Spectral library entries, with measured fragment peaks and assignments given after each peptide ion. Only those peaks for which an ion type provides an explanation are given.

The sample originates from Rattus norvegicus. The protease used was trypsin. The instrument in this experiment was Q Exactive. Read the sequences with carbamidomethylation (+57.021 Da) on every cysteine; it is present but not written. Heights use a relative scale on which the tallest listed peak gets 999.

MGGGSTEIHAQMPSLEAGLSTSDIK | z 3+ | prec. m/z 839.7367
<129.10, 423> "y1-H2O"
<147.11, 403> "y1"
<167.08, 212> "internal PS-H2O"
<185.09, 332> "internal PS"
<189.07, 476> "b2"
<201.12, 310> "internal SL"
<215.14, 278> "internal EI-CO"
<243.13, 310> "internal EI"
<260.20, 589> "y2"
<337.16, 231> "internal HAQ"
<391.14, 235> "internal STSD"
<427.22, 344> "internal PSLE"
<462.26, 249> "y4"
<468.20, 205> "internal HAQM"
<563.31, 270> "y5"
<650.34, 803> "y6"
<763.41, 212> "y7"
<820.45, 988> "y8"
<891.48, 999> "y9"
<1020.53, 588> "y10"
<1069.47, 767> "b11"
<1133.61, 291> "y11"
<1200.52, 463> "b12"
<1317.69, 681> "y13"
Probability: 99%